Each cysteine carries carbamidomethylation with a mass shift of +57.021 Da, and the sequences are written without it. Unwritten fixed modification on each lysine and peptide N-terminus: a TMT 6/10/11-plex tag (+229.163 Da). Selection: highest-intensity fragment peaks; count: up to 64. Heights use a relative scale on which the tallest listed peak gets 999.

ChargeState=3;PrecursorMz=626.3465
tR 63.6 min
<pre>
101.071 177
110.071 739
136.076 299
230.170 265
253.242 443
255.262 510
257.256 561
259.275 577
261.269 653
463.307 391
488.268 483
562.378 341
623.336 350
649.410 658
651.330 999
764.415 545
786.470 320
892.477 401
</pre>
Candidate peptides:
1. GSNYIQAQHSVSK	high
PTMs: only the fixed ones; Chemical formula: C76[13C]8H135N21[15N]2O25; Monoisotopic mass: 1876.0209 Da; Precursor error: -1.7 ppm; Cleavages seen: 8 of 12; Organism: Mytilus galloprovincialis; Stretches of unproven order: G1-N3, A7-Q8, S12-K13
Fragment ions:
<pre>
101.071 177 imm. Q
110.071 739 imm. H
136.076 299 imm. Y
230.170 265 whole tag
253.242 443 none
255.262 510 none
257.256 561 none
259.275 577 none
261.269 653 none
463.307 391 y2
488.268 483 b3
562.378 341 y3
623.336 350 a4
649.410 658 y4
651.330 999 b4
764.415 545 b5
786.470 320 y5
892.477 401 b6
</pre>

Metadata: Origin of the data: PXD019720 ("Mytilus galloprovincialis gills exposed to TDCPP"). Source species: Mytilus galloprovincialis. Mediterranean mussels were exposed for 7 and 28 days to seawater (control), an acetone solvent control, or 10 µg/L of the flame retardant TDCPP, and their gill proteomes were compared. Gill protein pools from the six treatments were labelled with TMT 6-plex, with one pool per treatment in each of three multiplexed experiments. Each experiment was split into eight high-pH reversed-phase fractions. The sample: run type: fraction series; material: gills; mixed conditions: control, solvent control (acetone) and TDCPP 10 µg/L at 7 and 28 days; extract: high pH reversed-phase peptide fraction; fraction: fraction 7. Enzyme: trypsin. What were the spectra measured on? LTQ Orbitrap Elite.